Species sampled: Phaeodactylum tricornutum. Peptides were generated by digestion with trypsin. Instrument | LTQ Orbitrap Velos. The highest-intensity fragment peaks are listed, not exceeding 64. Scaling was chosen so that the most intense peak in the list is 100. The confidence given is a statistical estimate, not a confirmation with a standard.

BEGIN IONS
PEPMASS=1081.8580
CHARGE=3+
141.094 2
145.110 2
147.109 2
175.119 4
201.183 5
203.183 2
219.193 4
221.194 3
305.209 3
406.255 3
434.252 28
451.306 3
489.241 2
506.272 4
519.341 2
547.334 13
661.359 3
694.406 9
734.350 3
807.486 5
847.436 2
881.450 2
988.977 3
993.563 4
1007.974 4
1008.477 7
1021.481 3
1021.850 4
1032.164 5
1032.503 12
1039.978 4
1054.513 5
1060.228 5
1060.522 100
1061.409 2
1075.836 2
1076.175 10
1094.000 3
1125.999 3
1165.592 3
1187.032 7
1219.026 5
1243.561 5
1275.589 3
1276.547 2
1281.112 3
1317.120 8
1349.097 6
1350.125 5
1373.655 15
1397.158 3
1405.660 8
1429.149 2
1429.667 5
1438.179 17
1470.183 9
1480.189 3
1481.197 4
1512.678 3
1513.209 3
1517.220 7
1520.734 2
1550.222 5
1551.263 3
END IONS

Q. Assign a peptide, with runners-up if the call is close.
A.
1) [iTRAQ8plex]-EIFIGEGDRYNYSQM[Oxidation]C[Carbamidomethyl]LLNNPFSR (99%)

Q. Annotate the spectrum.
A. parent-CH4SO(3+) at 1060.522, b1 at 434.252, y23-CH4SO(2+) at 1373.655, b2 at 547.334, parent-NH3(3+) at 1076.175, b3 at 694.406, y23(2+) at 1405.660, y20-CH4SO(2+) at 1187.032, y16-CH4SO(2+) 13C at 1008.477, y22(2+) at 1349.097, b4 at 807.486, y20(2+) at 1219.026, y4 at 506.272, b6 at 993.563, y16-CH4SO(2+) at 1007.974, y1 at 175.119, y16(2+) at 1039.978, b9(2+) at 661.359, whole tag at 305.209, b8 at 1165.592, y18-CH4SO(2+) at 1094.000, y18(2+) at 1125.999, y6 at 734.350, y23-NH3(2+) at 1397.158, a1 at 406.255, y21(2+) at 1275.589, b14(2+) at 988.977, b12(2+) at 881.450, y4-NH3 at 489.241, a2 at 519.341, parent-H2O(3+) at 1075.836, y7 at 847.436

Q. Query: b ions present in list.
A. b1, b2, b3, b4, b6, b8, b9, b12 and b14.

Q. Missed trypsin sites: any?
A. 1 found, after R9.

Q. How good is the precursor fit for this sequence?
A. The computed m/z is 1081.8550; the error is therefore +2.8 ppm.